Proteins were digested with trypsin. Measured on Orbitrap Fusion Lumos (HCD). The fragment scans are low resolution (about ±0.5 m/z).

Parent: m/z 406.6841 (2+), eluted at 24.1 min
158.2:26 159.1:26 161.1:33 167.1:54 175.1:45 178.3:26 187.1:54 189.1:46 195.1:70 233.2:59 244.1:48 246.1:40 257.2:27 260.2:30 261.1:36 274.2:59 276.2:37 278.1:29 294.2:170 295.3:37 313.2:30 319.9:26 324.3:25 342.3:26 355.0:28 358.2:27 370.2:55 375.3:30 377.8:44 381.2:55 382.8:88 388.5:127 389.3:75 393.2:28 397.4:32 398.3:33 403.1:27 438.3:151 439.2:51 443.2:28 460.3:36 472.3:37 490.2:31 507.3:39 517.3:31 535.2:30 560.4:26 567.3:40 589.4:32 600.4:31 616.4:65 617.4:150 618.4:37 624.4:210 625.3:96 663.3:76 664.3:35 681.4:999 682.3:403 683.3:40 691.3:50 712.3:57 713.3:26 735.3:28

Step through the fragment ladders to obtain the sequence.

Neutral precursor mass: 811.354 Da, from m/z 406.6841 at charge 2+.

y ladder, starting at 19.018 for water plus a proton, read from the C-terminus:
y2 294.2: +275.2 = perhaps F + K/Q, or K/Q + M(+15.99) (order unknown)
y3 381.2: +87.0 = S
y4 438.3: +57.1 = G
y5 567.3: +129.0 = E
y6 624.4: +57.1 = G
y7 681.4: +57.0 = G
What remains between the final y ion and the whole peptide (MH+)? 131.0 = M

b fragments, read from the N-terminus, starting with one proton (1.007):
b2 189.1: +188.1 = perhaps G + M, or S + T (order unknown)
b3 246.1: +57.0 = G

Partial sequence: MGGEGS{275.2}.

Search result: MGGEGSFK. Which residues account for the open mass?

- FK: calculated 275.163, observed 275.2
Its calculated mass is 811.353 Da, and the precursor gives 811.354.

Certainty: 99%
Fragment ions: 161.1 is a2, 189.1 is b2, 246.1 is b3, 276.2 is y2-H2O, 294.2 is y2, 381.2 is y3, 438.3 is y4, 439.2 is y4+i, 567.3 is y5, 624.4 is y6, 625.3 is y6+i, 663.3 is y7-H2O, 681.4 is y7, 682.3 is y7+i